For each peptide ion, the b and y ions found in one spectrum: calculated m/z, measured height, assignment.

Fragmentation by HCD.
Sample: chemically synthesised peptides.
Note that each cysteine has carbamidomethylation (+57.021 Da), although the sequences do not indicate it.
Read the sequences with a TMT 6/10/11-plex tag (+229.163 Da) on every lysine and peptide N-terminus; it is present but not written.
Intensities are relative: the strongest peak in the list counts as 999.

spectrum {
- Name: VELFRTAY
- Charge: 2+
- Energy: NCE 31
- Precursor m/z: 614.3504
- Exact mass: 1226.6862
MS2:
182.081 [420] <y1>; 253.118 [230] <y2>; 329.239 [500] <b1>; 354.166 [110] <y3>; 437.771 [849] <b5++>; 458.281 [539] <b2>; 488.295 [320] <b6++>; 523.813 [370] <b7++>
571.365 [959] <b3>; 718.434 [619] <b4>; 770.420 [639] <y6>; 899.462 [999] <y7>
}

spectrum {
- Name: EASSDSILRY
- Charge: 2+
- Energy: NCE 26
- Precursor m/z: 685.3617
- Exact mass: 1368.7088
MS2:
182.081 [10] <y1>; 338.182 [40] <y2>; 359.213 [190] <b1>; 430.250 [70] <b2>; 517.282 [50] <b3>; 564.350 [20] <y4>; 594.825 [579] <b9++>; 651.382 [999] <y5>
719.341 [979] <b5>; 766.409 [20] <y6>; 806.373 [200] <b6>; 853.441 [40] <y7>; 919.457 [240] <b7>; 940.473 [70] <y8>; 1011.511 [190] <y9>; 1032.541 [100] <b8>
}

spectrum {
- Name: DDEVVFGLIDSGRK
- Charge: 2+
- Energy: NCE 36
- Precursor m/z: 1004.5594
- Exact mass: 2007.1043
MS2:
345.197 [187] <b1>; 376.276 [999] <y1>; 460.224 [562] <b2>; 589.267 [624] <b3>; 676.430 [874] <y4>; 688.335 [562] <b4>; 710.430 [62] <y11++>; 774.951 [187] <y12++>
787.404 [437] <b5>; 791.457 [125] <y5>; 832.464 [187] <y13++>; 934.472 [125] <b6>; 991.493 [125] <b7>; 1074.647 [187] <y8>; 1104.578 [62] <b8>; 1221.715 [250] <y9>
1320.784 [187] <y10>
}

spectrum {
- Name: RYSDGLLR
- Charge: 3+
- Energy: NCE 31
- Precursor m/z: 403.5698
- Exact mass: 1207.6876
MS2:
175.119 [549] <y1>; 193.639 [160] <b1++>; 201.147 [20] <y3++>; 275.171 [80] <b2++>; 288.203 [310] <y2>; 318.687 [30] <b3++>; 376.200 [719] <b4++>; 386.271 [30] <b1>
401.287 [150] <y3>; 404.711 [519] <b5++>; 458.309 [999] <y4>; 461.253 [509] <b6++>; 517.795 [220] <b7++>; 549.335 [20] <b2>; 573.336 [280] <y5>; 660.367 [200] <y6>
751.394 [40] <b4>; 808.415 [150] <b5>; 823.431 [140] <y7>; 921.499 [170] <b6>
}

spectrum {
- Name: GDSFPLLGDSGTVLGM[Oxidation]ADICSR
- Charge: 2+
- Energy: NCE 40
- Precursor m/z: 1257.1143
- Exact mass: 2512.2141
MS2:
175.119 [224] <y1>; 262.151 [102] <y2>; 287.192 [102] <b1>; 402.219 [999] <b2>; 422.182 [112] <y3>; 489.251 [795] <b3>; 535.266 [938] <y4>; 636.319 [887] <b4>
650.293 [92] <y5>; 721.330 [133] <y6>; 733.372 [255] <b5>; 846.456 [469] <b6>; 959.540 [235] <b7>; 1016.561 [61] <b8>; 1038.471 [20] <y9>; 1131.588 [245] <b9>
1218.620 [31] <b10>; 1275.642 [51] <b11>; 1376.690 [61] <b12>; 1475.758 [41] <b13>; 1588.842 [20] <b14>
}

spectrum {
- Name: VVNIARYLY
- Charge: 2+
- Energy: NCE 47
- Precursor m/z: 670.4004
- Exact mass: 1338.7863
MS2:
182.081 [150] <y1>; 295.165 [60] <y2>; 329.239 [400] <b1>; 428.307 [280] <b2>; 441.790 [80] <b6++>; 542.350 [999] <b3>; 614.330 [40] <y4>; 655.434 [370] <b4>
685.367 [50] <y5>; 726.471 [180] <b5>; 798.451 [30] <y6>; 912.494 [60] <y7>; 1011.562 [90] <y8>
}

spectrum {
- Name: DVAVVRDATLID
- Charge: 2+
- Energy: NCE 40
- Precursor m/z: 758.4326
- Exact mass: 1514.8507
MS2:
134.045 [10] <y1>; 247.129 [170] <y2>; 345.197 [999] <b1>; 435.274 [160] <b6++>; 444.266 [420] <b2>; 461.261 [10] <y4>; 492.787 [559] <b7++>; 515.303 [589] <b3>
528.306 [110] <b8++>; 578.830 [480] <b9++>; 614.371 [999] <b4>; 635.372 [509] <b10++>; 691.914 [190] <b11++>; 713.440 [420] <b5>; 803.426 [40] <y7>; 869.541 [10] <b6>
902.494 [50] <y8>; 984.568 [30] <b7>; 1001.563 [60] <y9>; 1055.605 [20] <b8>; 1072.600 [140] <y10>; 1156.652 [60] <b9>; 1171.668 [350] <y11>; 1269.736 [70] <b10>
}

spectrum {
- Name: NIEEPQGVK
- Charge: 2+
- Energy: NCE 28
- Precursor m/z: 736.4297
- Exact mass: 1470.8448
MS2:
344.213 [270] <b1>; 376.276 [440] <y1>; 457.297 [300] <b2>; 475.344 [50] <y2>; 532.366 [160] <y3>; 586.340 [330] <b3>; 660.424 [30] <y4>; 715.382 [919] <b4>
757.477 [999] <y5>; 886.520 [210] <y6>; 940.494 [110] <b6>; 997.515 [60] <b7>; 1015.562 [230] <y7>; 1096.584 [150] <b8>; 1128.646 [120] <y8>
}